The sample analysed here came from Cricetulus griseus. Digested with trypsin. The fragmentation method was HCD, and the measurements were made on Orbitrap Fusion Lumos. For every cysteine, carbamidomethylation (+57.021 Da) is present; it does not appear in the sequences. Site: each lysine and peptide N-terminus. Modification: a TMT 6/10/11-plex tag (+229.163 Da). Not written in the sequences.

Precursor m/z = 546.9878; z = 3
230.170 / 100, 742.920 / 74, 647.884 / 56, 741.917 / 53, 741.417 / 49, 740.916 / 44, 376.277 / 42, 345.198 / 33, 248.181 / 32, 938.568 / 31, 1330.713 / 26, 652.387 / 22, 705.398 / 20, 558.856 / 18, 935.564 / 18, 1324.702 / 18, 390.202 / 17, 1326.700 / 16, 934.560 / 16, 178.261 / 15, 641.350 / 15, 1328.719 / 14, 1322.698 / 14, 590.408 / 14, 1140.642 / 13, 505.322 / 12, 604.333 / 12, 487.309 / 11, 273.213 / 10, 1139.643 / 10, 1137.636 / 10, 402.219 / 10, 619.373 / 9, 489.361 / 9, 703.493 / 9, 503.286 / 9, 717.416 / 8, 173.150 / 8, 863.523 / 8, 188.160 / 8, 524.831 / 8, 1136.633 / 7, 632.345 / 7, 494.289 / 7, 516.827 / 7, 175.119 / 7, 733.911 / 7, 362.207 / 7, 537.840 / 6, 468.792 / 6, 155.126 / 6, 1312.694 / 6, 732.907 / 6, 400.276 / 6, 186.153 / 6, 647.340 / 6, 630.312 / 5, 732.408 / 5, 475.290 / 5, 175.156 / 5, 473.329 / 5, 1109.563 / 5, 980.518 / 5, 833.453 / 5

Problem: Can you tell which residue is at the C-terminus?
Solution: K = lysine.

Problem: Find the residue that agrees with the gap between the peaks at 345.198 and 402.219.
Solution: They sit 57.021 apart, and that matches glycine (G) (residue mass 57.021).

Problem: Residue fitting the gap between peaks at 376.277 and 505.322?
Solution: The gap equals 129.045 and corresponds to glutamate (E), which has a residue mass of 129.043.

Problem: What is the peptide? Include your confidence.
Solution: {"DGPMKFEK": 0.99}

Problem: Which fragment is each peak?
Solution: cleaved tag at 230.170; y7++ at 647.884; y1+ at 376.277; b1+ at 345.198; y3+ at 652.387; y2+ at 505.322; y2-H2O+ at 487.309; b2+ at 402.219; y6++ at 619.373; b7++ at 632.345; b5++ at 494.289; b4+ at 630.312

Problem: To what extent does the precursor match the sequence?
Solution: Theoretical m/z 546.9879; mass error -0.2 ppm.

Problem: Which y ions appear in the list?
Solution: y1, y2, y3, y6 and y7.

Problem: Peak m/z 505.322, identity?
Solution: m/z: 505.322 | Ion: y2+ | Description: the last 2 residues (EK), charge 1+